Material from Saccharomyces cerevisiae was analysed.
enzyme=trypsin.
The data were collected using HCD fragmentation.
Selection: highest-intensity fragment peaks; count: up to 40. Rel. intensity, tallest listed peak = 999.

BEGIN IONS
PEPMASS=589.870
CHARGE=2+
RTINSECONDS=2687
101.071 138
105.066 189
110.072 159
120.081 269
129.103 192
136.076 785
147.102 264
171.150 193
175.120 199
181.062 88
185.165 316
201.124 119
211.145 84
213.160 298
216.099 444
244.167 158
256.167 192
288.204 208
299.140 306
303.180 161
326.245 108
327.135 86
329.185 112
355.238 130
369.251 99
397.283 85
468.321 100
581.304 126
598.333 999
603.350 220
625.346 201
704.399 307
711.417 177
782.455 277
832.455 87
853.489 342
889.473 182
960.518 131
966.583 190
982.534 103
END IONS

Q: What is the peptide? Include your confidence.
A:
#1 LVLAAIPPTQR	almost certain

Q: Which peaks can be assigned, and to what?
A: y1 +R (175.120); y2 +Q (303.180); y5 +PPT (598.333); y6 +I (711.417); y7 +A (782.455); y8 +A (853.489); y9 +L (966.583); b2 +LV (213.160); b3 +L (326.245); b4 +A (397.283); b5 +A (468.321); y5-NH3 (581.304); a2 (185.165); int(LAA) (256.167); int(VLAA) (355.238); int(LAAI) (369.251); immonium Q (101.071)